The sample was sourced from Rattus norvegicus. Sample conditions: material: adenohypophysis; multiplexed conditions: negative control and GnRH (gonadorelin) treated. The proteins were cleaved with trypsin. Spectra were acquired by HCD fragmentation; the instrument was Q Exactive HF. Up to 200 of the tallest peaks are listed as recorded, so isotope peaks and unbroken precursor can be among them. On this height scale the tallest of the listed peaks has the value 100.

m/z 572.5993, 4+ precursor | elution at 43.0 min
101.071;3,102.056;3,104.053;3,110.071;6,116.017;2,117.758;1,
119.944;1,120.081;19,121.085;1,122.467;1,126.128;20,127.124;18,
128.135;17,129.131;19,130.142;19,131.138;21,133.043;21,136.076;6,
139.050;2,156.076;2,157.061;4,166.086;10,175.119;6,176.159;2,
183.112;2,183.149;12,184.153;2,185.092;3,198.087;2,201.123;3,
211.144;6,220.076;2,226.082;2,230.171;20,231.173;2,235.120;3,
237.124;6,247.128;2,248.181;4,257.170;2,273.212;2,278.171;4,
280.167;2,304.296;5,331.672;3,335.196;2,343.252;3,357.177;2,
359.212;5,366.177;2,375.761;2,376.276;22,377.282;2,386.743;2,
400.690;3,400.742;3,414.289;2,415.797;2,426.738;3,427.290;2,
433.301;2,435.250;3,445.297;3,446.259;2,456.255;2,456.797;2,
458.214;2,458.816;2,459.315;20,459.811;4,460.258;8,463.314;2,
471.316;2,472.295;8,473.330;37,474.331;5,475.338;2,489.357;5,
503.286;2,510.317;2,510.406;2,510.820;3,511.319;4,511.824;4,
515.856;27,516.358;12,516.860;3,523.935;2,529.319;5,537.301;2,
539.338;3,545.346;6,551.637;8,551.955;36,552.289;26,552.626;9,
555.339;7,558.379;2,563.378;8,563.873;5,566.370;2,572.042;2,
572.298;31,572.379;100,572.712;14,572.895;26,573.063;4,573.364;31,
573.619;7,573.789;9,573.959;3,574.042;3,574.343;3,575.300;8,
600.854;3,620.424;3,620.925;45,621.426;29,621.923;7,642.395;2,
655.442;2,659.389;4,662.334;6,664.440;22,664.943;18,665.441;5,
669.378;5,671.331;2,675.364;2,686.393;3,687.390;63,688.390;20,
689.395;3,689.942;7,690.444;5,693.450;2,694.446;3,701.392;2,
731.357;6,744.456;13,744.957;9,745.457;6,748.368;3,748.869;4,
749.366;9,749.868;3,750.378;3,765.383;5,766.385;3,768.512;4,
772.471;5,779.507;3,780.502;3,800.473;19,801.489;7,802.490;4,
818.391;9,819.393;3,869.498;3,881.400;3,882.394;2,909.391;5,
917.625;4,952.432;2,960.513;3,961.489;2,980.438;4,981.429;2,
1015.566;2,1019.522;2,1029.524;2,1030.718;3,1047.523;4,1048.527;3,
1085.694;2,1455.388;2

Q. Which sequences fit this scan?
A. (tmt)-ELTNIC(cam)SPIISK(tmt)PK(tmt) (confidence 99%)

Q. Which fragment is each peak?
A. 376.28 (y_1); 473.33 (y_2); 415.80 (y_3^2+); 917.63 (y_4); 459.32 (y_4^2+); 515.86 (y_5^2+); 620.93 (y_7^2+); 414.29 (y_7^3+); 664.44 (y_8^2+); 744.46 (y_9^2+); 359.21 (b_1); 472.30 (b_2); 687.39 (b_4); 800.47 (b_5); 960.51 (b_6); 1047.52 (b_7); 655.44 (y_8-H2O^2+); 555.34 (b_3-H2O); 669.38 (b_4-H2O); 1029.52 (b_7-H2O); 545.35 (a_3); 183.11 (internal IS-H2O); 183.15 (internal PI-CO); 185.09 (internal SP); 201.12 (internal IS); 211.14 (internal PI); 427.29 (internal SK(tmt)-H2O); 445.30 (internal SK(tmt)); 558.38 (internal ISK(tmt)); 102.06 (immonium E); 133.04 (immonium C(cam)); 230.17 (cleaved tag); 126.13 (tag reporter); 127.12 (tag reporter); 128.14 (tag reporter); 129.13 (tag reporter); 130.14 (tag reporter); 131.14 (tag reporter); 184.15 (internal PI-CO isotope); 231.17 (cleaved tag isotope); 377.28 (y_1 isotope); 474.33 (y_2 isotope); 475.34 (y_2 2nd isotope); 516.36 (y_5^2+ isotope); 516.86 (y_5^2+ 2nd isotope); 621.43 (y_7^2+ isotope); 621.92 (y_7^2+ 2nd isotope); 664.94 (y_8^2+ isotope); 665.44 (y_8^2+ 2nd isotope); 688.39 (b_4 isotope); 689.40 (b_4 2nd isotope); 744.96 (y_9^2+ isotope); 745.46 (y_9^2+ 2nd isotope); 1048.53 (b_7 isotope)

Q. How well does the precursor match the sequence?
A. We calculate m/z 572.5970, so the error is +4.0 ppm.

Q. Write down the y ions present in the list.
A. y1, y2, y3, y4, y5, y7, y8 and y9.

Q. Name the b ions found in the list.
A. b1, b2, b4, b5, b6 and b7.